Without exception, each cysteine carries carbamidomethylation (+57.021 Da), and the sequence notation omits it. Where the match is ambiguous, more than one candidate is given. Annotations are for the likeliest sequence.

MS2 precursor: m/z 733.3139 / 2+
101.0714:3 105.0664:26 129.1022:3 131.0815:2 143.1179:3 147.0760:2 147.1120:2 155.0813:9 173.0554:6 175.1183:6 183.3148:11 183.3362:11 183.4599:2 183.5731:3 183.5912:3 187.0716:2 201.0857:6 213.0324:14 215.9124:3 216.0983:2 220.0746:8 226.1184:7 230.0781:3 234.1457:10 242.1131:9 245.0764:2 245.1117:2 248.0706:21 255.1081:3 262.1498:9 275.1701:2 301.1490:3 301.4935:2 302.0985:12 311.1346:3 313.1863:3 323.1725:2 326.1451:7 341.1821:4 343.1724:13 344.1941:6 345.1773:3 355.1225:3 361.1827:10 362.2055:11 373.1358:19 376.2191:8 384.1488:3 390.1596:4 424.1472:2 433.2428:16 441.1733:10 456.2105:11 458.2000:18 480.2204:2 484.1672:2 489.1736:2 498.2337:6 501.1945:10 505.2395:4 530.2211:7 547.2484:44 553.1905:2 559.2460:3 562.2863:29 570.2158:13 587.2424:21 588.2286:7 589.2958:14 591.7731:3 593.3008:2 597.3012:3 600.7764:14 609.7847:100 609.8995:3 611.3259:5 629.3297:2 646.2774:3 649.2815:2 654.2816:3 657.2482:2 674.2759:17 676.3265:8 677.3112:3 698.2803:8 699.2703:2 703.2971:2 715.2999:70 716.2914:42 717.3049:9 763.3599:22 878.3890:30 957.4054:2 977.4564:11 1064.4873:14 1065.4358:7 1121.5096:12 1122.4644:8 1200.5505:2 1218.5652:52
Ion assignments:
m/z 175.1183: y1
m/z 220.0746: a2
m/z 242.1131: internal PGS
m/z 248.0706: b2
m/z 262.1498: y2
m/z 341.1821: internal PGSV
m/z 456.2105: internal PGSVD
m/z 489.1736: b5
m/z 589.2958: y5
m/z 600.7764: y12-H2O^2
m/z 609.7847: y12^2
m/z 676.3265: y6
m/z 763.3599: y7
m/z 878.3890: y8
m/z 977.4564: y9
m/z 1064.4873: y10
m/z 1121.5096: y11
m/z 1200.5505: y12-H2O
m/z 1218.5652: y12
Best match: SCPGSVDSSPTESR
Reliability: confident
Theoretical neutral mass: 1464.6151 Da | Backbone bonds with an ion: 10 of 13 | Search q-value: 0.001 | Protein match: Ankyrin repeat and fibronectin type-III domain-containing protein 1-like (ANKFN1L, A0A8V0Z946) | Taxon: Gallus gallus | Residues the ladder does not order: S1-C2, P10-E12

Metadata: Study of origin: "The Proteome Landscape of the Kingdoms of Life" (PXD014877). Automated in-StageTip (PreOmics iST) lysis, reduction and alkylation at 95 °C, trypsin/LysC digestion; eukaryotic peptides fractionated into 8 high-pH reversed-phase fractions; nanoLC on uPAC micropillar columns, label-free DDA on Q Exactive HF-X. Sample conditions: organism: Gallus gallus; fraction: high-pH fraction 7. Cleaved with trypsin. Fragmentation method: HCD.